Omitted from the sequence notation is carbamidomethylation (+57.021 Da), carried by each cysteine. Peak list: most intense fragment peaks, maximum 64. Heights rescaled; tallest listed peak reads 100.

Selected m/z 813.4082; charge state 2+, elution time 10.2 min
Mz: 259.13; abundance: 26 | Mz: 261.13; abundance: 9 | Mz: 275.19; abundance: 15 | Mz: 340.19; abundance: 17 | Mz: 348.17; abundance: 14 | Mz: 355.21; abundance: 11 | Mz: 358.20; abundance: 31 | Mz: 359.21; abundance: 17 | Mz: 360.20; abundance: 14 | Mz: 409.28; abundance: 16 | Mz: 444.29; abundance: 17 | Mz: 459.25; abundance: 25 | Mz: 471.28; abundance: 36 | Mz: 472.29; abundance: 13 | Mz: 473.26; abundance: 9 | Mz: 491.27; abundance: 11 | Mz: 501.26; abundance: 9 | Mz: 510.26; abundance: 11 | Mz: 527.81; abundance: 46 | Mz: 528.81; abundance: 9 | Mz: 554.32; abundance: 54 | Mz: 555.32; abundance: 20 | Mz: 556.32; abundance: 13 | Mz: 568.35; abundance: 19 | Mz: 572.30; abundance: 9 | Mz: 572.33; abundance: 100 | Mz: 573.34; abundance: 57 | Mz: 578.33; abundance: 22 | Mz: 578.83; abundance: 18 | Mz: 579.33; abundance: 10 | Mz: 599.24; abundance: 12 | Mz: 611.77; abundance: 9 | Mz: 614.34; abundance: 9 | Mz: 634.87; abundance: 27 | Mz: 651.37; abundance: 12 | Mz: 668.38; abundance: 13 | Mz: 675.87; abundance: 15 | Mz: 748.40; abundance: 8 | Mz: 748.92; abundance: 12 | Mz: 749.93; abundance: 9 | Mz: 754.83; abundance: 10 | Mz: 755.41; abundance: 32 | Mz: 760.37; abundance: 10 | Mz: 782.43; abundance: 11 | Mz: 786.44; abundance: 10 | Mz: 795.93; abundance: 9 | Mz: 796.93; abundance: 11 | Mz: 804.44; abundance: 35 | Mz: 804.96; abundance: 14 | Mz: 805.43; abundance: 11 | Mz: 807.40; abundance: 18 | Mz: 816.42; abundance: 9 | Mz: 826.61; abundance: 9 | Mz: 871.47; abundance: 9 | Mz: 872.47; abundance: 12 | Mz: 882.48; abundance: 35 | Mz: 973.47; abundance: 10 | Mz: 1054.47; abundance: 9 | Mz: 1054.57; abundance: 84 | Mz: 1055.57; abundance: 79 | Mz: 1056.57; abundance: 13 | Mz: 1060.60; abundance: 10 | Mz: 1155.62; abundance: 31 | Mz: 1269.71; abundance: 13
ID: EEVLTPTTSASTPHR
ID confidence: confident, 99%
PTMs: none
Calculated monoisotopic mass: 1624.8057 Da
Share of listed intensity explained: 50%
Bond coverage: 9 of 14
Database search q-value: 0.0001
Species: Saccharomyces cerevisiae
Measured neutral mass: 1624.802 Da
Residues the ladder does not order: P6-T8, A10-S11, P13-R15
Peak identities:
572.33	b5
1054.57	y10
554.32	b5-H2O
527.81	y10^2
471.28	b4
804.44	parent-H2O^2
755.41	y7
1155.62	y11
358.20	b3
634.87	y12^2
259.13	b2
578.33	y11^2
555.32	b5-H2O isotope
340.19	b3-H2O
409.28	y3
668.38	y6
472.29	b4 isotope
748.92	y14^2
651.37	b6-H2O or y6-NH3
510.26	y4
871.47	b8

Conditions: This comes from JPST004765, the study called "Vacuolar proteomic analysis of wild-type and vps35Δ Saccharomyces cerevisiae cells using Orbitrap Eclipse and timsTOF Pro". Sample origin: Saccharomyces cerevisiae. Sample conditions: strain: BY4741; material: isolated vacuoles; genotype: vps35 deletion; time: stationary phase. The proteins had been digested by trypsin. The fragment scans are low resolution (about ±0.5 m/z).